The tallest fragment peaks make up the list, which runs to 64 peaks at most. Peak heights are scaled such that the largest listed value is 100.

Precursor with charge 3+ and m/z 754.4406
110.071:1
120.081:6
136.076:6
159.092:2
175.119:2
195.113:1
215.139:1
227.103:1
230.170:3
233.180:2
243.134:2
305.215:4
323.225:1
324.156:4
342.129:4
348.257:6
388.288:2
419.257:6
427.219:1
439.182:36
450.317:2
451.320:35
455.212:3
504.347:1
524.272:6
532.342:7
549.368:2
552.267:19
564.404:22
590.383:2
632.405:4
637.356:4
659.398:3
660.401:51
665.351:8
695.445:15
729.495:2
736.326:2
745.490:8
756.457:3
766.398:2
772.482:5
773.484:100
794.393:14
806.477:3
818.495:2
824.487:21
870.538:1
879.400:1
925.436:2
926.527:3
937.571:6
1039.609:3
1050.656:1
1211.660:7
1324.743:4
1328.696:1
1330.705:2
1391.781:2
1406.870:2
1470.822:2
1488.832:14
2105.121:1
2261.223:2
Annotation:
451.320	y1 +K[TMTpro]
564.404	y2 +L
695.445	y3 +M
824.487	y4 +E
937.571	y5 +I
1050.656	y6 +L
1391.781	y9 +PED
1488.832	y10 +P
419.257	b1 +[TMTpro]-N
532.342	b2 +L
660.401	b3 +Q
773.484	b4 +I
870.538	b5 +P
1211.660	b8 +PED
1324.743	b9 +L
806.477	y4-H2O
1470.822	y10-H2O
756.457	b4-NH3
504.347	a2
632.405	a3
745.490	a4
195.113	internal-PP
215.139	internal-IE-CO
227.103	internal-PE
243.134	internal-IE
324.156	internal-PPE
342.129	internal-PED
439.182	internal-PPED
455.212	internal-PEDL
552.267	internal-PPEDL
665.351	internal-PPEDLI
305.215	intact tag
Call: [TMTpro]-NLQIPPEDLIEMLK[TMTpro]
Conf.: 99%
Modifications: a TMTpro tag on the N-terminus and a TMTpro tag on K14; Elemental formula: C90[13C]14H175N19[15N]4O29S; Calculated monoisotopic mass: 2260.2998 Da; Mass error: +0.1 ppm; Intensity explained: 81%; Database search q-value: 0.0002; Source protein: Secretogranin-2 (Scg2, P10362); Residues: 359-372; Residues whose order the peaks leave open: P6-D8

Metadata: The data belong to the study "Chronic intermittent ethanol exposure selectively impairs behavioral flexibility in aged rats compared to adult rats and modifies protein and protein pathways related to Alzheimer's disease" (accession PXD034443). Sample species: Rattus norvegicus. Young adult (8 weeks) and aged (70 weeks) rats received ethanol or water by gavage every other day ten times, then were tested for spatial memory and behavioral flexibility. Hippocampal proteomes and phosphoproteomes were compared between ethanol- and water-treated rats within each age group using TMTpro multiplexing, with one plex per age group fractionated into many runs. The sample: material: hippocampus; time: aged (70 weeks old at start); tmt mix: ethanol gavage and water gavage rats; fraction: 4. Protease used: trypsin. Instrument for these spectra: Q Exactive HF.